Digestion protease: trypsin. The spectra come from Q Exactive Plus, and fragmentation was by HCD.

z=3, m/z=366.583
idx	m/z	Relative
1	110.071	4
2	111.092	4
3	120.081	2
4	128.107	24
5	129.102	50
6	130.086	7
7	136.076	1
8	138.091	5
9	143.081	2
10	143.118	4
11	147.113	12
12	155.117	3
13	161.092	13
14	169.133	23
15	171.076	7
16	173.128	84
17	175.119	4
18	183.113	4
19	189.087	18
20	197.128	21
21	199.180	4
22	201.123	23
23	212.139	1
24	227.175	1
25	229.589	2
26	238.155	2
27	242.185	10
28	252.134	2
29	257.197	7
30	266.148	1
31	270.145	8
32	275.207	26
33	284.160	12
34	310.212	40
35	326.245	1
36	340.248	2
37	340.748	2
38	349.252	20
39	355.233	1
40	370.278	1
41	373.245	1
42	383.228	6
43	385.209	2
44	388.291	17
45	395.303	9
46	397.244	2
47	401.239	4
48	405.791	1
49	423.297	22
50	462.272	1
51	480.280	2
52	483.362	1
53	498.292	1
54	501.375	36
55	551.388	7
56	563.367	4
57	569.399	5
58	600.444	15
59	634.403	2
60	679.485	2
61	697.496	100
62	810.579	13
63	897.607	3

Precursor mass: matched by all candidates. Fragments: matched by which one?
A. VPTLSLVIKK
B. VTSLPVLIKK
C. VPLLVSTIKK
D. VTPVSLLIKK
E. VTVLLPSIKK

B - VTSLPVLIKK.

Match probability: 0.99
Assigned peaks:
| m/z | ion |
|---|---|
| 697.496 | y6+ |
| 173.128 | a2+ |
| 129.102 | y1-H2O+ |
| 310.212 | int(LPV) |
| 501.375 | y4+ |
| 275.207 | y2+ |
| 169.133 | int(PV-CO) |
| 201.123 | b2+ |
| 423.297 | int(LPVL) |
| 197.128 | int(PV) |
| 349.252 | y6++ |
| 189.087 | int(TS) |
| 388.291 | y3+ |
| 600.444 | y5+ |
| 161.092 | int(TS-CO) |
| 810.579 | y7+ |
| 147.113 | y1+ |
| 242.185 | int(IK) |
| 270.145 | b3-H2O+ |
| 130.086 | y1-NH3+ |
| 257.197 | y2-H2O+ |
| 171.076 | int(TS-H2O) |
| 551.388 | int(PVLIK) |
| 383.228 | b4-H2O+ |
| 401.239 | b4+ |
| 183.113 | b2-H2O+ |
| 199.180 | int(LI-CO) |
| 897.607 | y8+ |
| 480.280 | b5-H2O+ |
| 397.244 | int(SLPV) |
| 373.245 | a4+ |
| 498.292 | b5+ |
| 326.245 | int(VLI) |
| 405.791 | y7++ |
| 227.175 | int(LI) |
| 483.362 | y4-H2O+ |
| 370.278 | y3-H2O+ |